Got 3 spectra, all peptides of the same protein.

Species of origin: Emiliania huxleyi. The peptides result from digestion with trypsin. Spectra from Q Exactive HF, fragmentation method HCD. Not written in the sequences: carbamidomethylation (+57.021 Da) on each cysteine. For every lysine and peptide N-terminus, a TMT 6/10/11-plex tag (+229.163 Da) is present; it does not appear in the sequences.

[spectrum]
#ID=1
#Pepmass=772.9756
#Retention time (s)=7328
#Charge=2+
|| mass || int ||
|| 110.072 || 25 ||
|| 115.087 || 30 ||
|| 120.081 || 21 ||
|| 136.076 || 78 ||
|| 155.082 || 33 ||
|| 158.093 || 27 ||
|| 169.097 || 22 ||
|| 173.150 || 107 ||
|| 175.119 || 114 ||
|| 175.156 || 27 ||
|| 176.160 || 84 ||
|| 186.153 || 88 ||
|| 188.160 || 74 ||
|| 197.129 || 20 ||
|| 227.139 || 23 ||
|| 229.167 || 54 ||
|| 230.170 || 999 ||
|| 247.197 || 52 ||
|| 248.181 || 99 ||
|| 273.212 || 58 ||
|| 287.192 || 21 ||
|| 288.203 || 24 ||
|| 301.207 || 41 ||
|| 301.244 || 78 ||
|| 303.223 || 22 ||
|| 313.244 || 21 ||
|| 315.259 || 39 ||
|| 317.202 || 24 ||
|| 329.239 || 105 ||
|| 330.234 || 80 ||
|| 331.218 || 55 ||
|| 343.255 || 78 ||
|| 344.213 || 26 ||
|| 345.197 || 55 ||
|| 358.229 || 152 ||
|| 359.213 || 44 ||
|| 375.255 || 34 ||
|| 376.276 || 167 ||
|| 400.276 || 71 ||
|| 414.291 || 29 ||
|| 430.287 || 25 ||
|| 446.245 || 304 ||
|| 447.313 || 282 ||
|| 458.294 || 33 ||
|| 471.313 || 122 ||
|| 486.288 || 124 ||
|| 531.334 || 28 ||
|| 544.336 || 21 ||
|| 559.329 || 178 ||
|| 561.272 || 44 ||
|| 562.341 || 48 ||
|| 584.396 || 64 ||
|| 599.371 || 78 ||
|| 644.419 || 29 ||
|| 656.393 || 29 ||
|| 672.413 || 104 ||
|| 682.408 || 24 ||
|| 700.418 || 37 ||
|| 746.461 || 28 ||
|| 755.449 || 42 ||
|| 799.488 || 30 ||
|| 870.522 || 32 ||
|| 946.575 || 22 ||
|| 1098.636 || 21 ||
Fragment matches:
y1: 376.276
y2: 447.313
y3: 562.341
y5: 746.461
y7: 946.575
b1: 358.229
b2: 486.288
b3: 599.371
b4: 700.418
b5: 799.488
b6: 870.522
b8: 1098.636
y2-NH3: 430.287
b4-H2O: 682.408
a1: 330.234
a2: 458.294
intact tag: 230.170
Call: QQLTVAIDAK [99%]

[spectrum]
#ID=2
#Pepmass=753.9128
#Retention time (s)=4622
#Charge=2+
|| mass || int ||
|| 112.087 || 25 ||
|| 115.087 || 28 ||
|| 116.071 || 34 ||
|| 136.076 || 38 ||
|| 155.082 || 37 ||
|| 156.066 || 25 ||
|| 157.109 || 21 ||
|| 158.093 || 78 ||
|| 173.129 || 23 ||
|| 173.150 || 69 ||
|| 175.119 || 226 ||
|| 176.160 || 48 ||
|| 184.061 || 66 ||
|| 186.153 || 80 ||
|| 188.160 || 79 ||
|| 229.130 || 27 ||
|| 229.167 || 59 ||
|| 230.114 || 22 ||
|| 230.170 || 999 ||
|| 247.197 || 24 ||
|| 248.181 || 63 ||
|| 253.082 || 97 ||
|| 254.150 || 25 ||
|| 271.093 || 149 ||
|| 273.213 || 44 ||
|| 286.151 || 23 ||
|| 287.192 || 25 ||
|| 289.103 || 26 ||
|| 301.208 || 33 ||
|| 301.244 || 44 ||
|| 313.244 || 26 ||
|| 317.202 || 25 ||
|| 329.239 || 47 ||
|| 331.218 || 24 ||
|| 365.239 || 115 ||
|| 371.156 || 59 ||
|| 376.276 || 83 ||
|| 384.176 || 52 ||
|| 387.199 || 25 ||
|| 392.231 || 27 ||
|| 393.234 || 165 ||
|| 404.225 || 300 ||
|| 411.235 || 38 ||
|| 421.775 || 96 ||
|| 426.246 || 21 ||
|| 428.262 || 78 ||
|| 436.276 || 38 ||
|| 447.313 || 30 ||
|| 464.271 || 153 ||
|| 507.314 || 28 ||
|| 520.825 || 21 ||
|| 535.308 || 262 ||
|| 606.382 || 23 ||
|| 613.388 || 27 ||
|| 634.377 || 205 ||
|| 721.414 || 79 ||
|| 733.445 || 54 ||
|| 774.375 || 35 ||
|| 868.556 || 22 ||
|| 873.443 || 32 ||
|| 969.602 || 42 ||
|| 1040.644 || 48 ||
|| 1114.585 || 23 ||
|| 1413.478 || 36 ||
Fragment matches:
y1: 175.119
y4: 404.225
y8: 774.375
y9: 873.443
y12: 1114.585
b1: 393.234
b2: 464.271
b3: 535.308
b4: 634.377
b5: 733.445
y1-H2O: 157.109
y1-NH3: 158.093
y2-NH3: 229.130
y3-NH3: 286.151
y4-NH3: 387.199
a1: 365.239
a2: 436.276
a3: 507.314
a4: 606.382
int(TGA): 230.114
int(PTGD): 371.156
Imm-R-NH3: 112.087
Imm-Y: 136.076
intact tag: 230.170
Call: YAAVVPTGDTGAR [99%]

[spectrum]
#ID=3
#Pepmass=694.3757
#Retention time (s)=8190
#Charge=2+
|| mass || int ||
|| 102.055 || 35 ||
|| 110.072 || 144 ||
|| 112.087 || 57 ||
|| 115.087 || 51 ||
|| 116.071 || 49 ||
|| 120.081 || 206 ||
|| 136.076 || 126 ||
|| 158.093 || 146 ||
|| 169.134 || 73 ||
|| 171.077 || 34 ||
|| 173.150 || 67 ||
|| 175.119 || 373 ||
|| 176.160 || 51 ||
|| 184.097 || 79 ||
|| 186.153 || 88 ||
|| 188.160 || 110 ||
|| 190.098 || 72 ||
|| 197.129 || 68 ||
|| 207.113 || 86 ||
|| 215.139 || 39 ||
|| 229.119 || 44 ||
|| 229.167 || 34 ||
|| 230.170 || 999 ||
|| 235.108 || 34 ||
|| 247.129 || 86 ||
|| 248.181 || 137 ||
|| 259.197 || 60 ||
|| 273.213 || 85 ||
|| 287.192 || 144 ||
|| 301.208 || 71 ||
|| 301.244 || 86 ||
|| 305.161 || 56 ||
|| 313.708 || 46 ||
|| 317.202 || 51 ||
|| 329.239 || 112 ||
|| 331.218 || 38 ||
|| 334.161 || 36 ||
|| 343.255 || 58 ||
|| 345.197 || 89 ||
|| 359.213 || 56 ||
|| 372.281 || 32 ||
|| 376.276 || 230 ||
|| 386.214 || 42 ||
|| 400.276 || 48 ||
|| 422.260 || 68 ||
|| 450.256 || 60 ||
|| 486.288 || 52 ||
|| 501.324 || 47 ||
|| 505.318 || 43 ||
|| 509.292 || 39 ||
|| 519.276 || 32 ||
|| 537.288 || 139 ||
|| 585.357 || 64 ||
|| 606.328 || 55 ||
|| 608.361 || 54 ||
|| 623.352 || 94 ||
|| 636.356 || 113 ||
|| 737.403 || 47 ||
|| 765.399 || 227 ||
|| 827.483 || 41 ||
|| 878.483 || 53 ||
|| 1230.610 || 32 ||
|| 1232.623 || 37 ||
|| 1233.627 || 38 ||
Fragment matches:
y1: 175.119
y5: 623.352
b1: 287.192
b2: 450.256
b3: 537.288
b4: 636.356
b5: 765.399
b6: 878.483
y1-NH3: 158.093
y2-NH3: 305.161
y5-NH3: 606.328
b3-H2O: 519.276
a1: 259.197
a2: 422.260
a3: 509.292
a4: 608.361
a5: 737.403
Imm-E: 102.055
Imm-R-NH3: 112.087
Imm-F: 120.081
Imm-Y: 136.076
intact tag: 230.170
Call: GYSVELTSFR [99%]

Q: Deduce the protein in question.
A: Uncharacterized protein (EHUX00137_LOCUS15541, A0A7S3S7C1).

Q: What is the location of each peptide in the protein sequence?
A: GYSVELTSFR (108-117), YAAVVPTGDTGAR (213-225), QQLTVAIDAK (636-645).

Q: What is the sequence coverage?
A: The peptides include 33 of the 805 residues of the protein (4%).